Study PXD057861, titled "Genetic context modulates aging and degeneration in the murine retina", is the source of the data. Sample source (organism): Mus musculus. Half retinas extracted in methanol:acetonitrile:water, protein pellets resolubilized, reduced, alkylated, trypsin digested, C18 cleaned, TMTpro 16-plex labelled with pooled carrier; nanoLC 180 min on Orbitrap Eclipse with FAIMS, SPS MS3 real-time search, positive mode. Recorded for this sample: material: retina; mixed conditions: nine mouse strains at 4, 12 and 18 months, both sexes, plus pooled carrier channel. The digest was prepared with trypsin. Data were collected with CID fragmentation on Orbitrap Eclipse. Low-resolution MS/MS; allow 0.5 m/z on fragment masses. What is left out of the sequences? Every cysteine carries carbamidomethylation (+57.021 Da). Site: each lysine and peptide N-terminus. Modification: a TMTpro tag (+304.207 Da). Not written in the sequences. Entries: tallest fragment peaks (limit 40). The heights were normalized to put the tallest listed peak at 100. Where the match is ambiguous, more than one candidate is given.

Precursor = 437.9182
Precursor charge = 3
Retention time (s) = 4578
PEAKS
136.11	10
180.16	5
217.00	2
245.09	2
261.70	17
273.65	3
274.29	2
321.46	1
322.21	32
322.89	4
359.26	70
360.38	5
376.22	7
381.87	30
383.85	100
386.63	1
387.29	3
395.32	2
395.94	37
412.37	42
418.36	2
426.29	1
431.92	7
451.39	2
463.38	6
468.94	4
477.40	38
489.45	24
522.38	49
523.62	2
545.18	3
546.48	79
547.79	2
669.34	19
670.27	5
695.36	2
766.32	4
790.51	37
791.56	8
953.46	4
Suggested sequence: ALGPFYPSR
Posterior probability: 0.99
Other possibilities: none found
Molecular formula: C56[13C]7H95N13[15N]2O15; Calculated mass: 1310.7308 Da; Mass error: +1.5 ppm; Share of listed intensity explained: 88%; Bonds covered: 6 of 8; Protein match: Alpha-crystallin A chain (Cryaa, P24622); Taxon: Mus musculus; Residues the ladder does not order: P7-R9
Peak assignments:
y3	359.26
y3++	180.16
y4	522.38
y4++	261.70
y5	669.34
y6	766.32
y6++	383.85
y7++	412.37
b1	376.22
b2	489.45
b3	546.48
b4++	322.21
b5	790.51
b5++	395.94
b6	953.46
b6++	477.40
imm. Y	136.11
y3 isotope	360.38
y5 isotope	670.27
b5 isotope	791.56